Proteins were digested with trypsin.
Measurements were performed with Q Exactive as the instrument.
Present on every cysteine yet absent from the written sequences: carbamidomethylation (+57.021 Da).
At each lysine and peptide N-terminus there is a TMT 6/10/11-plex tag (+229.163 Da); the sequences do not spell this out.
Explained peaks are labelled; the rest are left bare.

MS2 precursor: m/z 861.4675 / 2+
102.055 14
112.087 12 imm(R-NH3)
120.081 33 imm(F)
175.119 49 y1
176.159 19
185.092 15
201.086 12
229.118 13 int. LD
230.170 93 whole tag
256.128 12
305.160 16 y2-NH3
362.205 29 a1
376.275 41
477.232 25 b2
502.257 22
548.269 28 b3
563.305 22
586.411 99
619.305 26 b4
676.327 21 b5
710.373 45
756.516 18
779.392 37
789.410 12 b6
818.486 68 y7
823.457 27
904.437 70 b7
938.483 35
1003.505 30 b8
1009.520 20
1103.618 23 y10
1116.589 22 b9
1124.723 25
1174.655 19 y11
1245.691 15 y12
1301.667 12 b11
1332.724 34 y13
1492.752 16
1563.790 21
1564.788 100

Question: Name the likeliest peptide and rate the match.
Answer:
- CSAAGLDVLANVFR 0.99

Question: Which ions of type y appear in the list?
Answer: y1, y7, y10, y11, y12 and y13.

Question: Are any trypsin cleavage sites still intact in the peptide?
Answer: No, none.

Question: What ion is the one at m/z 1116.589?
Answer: The identity of the m/z 1116.589 peak is b9: the first 9 residues (CSAAGLDVL), charge 1+.

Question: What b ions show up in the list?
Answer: b2, b3, b4, b5, b6, b7, b8, b9 and b11.